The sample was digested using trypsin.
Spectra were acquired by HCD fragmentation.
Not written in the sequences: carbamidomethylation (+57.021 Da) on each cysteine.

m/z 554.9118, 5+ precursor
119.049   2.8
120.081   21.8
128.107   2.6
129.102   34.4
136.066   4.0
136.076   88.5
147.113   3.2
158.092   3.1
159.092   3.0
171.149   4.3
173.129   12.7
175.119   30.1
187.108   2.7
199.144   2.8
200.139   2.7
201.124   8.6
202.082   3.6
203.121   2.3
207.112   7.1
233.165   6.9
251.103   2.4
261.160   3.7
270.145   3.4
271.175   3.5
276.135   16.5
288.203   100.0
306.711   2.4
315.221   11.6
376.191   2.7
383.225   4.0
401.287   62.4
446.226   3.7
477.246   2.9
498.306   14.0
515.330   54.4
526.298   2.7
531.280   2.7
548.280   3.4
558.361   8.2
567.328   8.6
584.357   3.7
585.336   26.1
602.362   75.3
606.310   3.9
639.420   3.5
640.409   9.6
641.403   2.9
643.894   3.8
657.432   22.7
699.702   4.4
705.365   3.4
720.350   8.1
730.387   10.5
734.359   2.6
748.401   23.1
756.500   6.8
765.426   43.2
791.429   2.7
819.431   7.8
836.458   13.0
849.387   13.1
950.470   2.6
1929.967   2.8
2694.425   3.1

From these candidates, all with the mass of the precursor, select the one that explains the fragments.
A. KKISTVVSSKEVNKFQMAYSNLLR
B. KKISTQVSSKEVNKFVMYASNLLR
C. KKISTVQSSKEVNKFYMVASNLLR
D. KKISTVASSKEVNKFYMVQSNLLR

KKISTVVSSKEVNKFQMAYSNLLR, listed as A. Matching b and y ions: 13 for A, 8 for B, 9 for C and 9 for D.

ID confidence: 0.99
Identified fragments:
imm(F) 120.081
b2++ 129.102
imm(Y) 136.076
y1-NH3+ 158.092
int(VV-CO) 171.149
int(IS-CO) 173.129
y1+ 175.119
int(VS) 187.108
int(VV) 199.144
int(IS) 201.124
int(SN) 202.082
int(YS) 251.103
y2-NH3+ 271.175
int(FQ) 276.135
y2+ 288.203
y3+ 401.287
y4-NH3+ 498.306
y4+ 515.330
y9++ 548.280
b5+ 558.361
y5-H2O+ 584.357
y5-NH3+ 585.336
y5+ 602.362
b6-H2O+ 639.420
b6-NH3+ 640.409
b12++ 643.894
b6+ 657.432
y6-NH3+ 748.401
b7+ 756.500
y6+ 765.426
y7-NH3+ 819.431
y7+ 836.458
y8-NH3+ 950.470